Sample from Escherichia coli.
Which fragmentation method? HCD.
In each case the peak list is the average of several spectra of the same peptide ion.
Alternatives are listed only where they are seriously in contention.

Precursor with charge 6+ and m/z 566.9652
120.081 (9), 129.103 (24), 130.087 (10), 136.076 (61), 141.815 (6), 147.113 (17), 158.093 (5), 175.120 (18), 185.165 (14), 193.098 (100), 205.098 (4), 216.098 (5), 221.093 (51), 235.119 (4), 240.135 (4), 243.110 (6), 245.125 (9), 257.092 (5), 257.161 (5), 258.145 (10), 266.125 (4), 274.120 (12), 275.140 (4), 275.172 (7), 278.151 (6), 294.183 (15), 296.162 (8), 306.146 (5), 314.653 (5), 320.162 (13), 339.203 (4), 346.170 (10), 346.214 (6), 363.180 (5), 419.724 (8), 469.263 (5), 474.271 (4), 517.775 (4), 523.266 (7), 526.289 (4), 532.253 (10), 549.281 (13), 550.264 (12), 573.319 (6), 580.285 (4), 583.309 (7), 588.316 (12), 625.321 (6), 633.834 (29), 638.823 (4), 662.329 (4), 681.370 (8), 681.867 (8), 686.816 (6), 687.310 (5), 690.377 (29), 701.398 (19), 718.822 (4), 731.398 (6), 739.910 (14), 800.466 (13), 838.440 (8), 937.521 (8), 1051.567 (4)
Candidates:
  AQPFEGLGSGVIIN[Deamidated]AN[Deamidated]KGYVLTNNHVINQAQK (confidence 0.90)
PTMs: deamidation on N14 and deamidation on N16
Chemical formula: C150H238N42O48
Theoretical neutral mass: 3395.7474 Da
Explained intensity: 69%
Backbone bonds with an ion: 13 of 31
Identified fragments: 120.08 [imm(F)]; 129.10 [y1-H2O]; 130.09 [y1-NH3]; 136.08 [imm(Y)]; 147.11 [y1]; 193.10 [GY-CO internal]; 216.10 [TN internal]; 221.09 [GY internal]; 243.11 [NQ internal]; 245.13 [PF internal]; 257.16 [y2-H2O]; 258.15 [y2-NH3]; 275.17 [y2]; 320.16 [GYV internal]; 346.21 [y3]; 469.26 [y8^2+]; 474.27 [y4]; 517.78 [y9-NH3^2+]; 526.29 [y9^2+]; 583.31 [y10^2+]; 588.32 [y5]; 625.32 [y11-NH3^2+]; 633.83 [y11^2+]; 681.37 [y12-H2O^2+]; 681.87 [y12-NH3^2+]; 690.38 [y12^2+]; 701.40 [y6]; 731.40 [y13-NH3^2+]; 739.91 [y13^2+]; 800.47 [y7]; 937.52 [y8]; 1051.57 [y9]